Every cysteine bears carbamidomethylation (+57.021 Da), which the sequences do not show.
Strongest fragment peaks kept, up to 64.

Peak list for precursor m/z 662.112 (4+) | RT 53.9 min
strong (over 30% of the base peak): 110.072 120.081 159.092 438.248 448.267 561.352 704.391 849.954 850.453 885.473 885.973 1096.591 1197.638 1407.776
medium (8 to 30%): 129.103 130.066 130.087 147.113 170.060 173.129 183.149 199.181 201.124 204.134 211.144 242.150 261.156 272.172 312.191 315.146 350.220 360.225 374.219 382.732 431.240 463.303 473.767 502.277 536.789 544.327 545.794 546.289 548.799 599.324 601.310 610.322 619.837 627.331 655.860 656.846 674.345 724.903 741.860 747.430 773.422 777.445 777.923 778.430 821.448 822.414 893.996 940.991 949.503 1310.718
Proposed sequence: (+42.01)-GLVHIWQAGSFPITPERLPGWGGK
Confidence: 0.90
Modifications: acetylation on the N-terminus; Source protein: Alsin (ALS2, Q96Q42); Location: 18-41; Observed mass: 2644.419 Da; Stretches of unproven order: G1-V3, H4-W6, P15-L18, P19-W21
Annotation: y1 at 147.113 | y2 at 204.134 | y3 at 261.156 | y6 at 601.310 | y10 at 1096.591 | y10^2 at 548.799 | y11 at 1197.638 | y11^2 at 599.324 | y12 at 1310.718 | y12^2 at 655.860 | y13 at 1407.776 | y13^2 at 704.391 | y14^2 at 777.923 | y15^2 at 821.448 | y16^2 at 849.954 | y17^2 at 885.473 | y18^2 at 949.503 | b3 at 312.191 | b10^2 at 546.289 | y1-18 at 129.103 | y1-17 at 130.087 | y18-17^2 at 940.991 | b4-18 at 431.240 | b5-18 at 544.327 | int. PI-28 at 183.149 | int. PI at 211.144 | int. WQ at 315.146 | int. LVH at 350.220 | int. LVHI at 463.303 | immonium H at 110.072 | immonium F at 120.081 | immonium W at 159.092 | y14^2 13C at 778.430 | y16^2 13C at 850.453 | y17^2 13C at 885.973

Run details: Organism(s): Homo sapiens. Proteolysis: trypsin. The data were collected using HCD fragmentation.